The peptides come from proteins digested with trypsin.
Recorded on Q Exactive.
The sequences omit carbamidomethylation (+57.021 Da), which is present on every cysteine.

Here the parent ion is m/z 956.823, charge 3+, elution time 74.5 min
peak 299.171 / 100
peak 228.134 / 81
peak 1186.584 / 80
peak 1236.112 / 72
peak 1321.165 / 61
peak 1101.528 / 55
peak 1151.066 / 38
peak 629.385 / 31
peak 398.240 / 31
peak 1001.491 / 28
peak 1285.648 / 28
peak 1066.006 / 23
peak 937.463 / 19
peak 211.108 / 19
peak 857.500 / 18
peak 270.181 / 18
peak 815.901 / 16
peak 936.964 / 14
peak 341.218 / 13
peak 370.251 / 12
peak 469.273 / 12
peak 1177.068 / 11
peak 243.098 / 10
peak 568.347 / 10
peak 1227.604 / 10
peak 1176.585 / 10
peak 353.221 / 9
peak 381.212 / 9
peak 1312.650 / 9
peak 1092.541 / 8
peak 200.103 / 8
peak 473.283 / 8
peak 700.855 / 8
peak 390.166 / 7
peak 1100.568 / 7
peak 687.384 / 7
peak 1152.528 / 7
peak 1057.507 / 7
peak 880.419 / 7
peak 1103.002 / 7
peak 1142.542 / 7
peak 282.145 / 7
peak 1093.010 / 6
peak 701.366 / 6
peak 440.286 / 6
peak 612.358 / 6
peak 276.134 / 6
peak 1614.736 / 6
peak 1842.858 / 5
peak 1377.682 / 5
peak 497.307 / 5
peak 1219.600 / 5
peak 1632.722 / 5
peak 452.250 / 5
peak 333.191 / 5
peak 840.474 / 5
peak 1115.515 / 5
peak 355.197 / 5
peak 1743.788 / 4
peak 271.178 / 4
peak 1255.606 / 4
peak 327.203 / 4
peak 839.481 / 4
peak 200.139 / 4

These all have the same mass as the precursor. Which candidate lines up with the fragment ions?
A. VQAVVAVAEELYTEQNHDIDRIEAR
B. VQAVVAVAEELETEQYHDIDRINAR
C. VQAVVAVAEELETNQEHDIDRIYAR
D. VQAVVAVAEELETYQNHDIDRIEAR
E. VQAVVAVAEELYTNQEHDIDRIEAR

Pick B, VQAVVAVAEELETEQYHDIDRINAR.

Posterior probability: 99%
Marked peaks: 473.283 y4; 629.385 y5; 857.500 y7; 700.855 y11^2+; 815.901 y13^2+; 880.419 y14^2+; 936.964 y15^2+; 1001.491 y16^2+; 1066.006 y17^2+; 1101.528 y18^2+; 1151.066 y19^2+; 1186.584 y20^2+; 1236.112 y21^2+; 1285.648 y22^2+; 1321.165 y23^2+; 228.134 b2; 299.171 b3; 398.240 b4; 497.307 b5; 568.347 b6; 612.358 y5-17; 839.481 y7-18; 840.474 y7-17; 1093.010 y18-17^2+; 1142.542 y19-17^2+; 1227.604 y21-17^2+; 1312.650 y23-17^2+; 211.108 b2-17; 282.145 b3-17; 381.212 b4-17; 200.139 a2; 271.178 a3; 200.103 internal-QA; 270.181 internal-AVV; 341.218 internal-AVVA; 937.463 y15^2+ isotope